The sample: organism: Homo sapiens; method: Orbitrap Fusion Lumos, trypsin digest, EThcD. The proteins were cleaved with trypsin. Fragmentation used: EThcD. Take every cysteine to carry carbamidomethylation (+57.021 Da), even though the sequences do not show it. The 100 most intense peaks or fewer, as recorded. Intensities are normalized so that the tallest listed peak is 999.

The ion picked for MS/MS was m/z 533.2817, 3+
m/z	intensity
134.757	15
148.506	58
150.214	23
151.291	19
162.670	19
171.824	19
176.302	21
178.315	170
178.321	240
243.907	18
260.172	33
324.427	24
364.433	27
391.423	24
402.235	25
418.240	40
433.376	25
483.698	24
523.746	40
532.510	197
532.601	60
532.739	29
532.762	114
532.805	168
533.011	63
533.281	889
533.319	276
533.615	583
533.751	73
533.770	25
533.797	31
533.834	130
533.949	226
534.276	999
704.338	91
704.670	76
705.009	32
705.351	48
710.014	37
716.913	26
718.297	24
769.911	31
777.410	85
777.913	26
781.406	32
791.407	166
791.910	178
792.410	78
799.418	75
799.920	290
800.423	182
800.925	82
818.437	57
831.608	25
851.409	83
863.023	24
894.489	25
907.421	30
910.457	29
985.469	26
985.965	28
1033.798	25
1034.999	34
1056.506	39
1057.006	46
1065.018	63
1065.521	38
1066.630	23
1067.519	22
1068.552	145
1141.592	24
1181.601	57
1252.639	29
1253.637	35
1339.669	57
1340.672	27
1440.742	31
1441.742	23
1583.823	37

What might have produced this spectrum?
1. KNSAEGTLSVHDALR [99%]

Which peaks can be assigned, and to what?
260.172,c_2
418.240,c_4
533.281,parent³⁺
533.615,parent³⁺+i
705.351,c_7
799.418,parent²⁺
818.437,c_8
894.489,z_8
1141.592,c_11
1181.601,z_11
1252.639,z_12
1253.637,z_12+i
1339.669,z_13
1340.672,z_13+H
1440.742,c_14
1441.742,c_14+i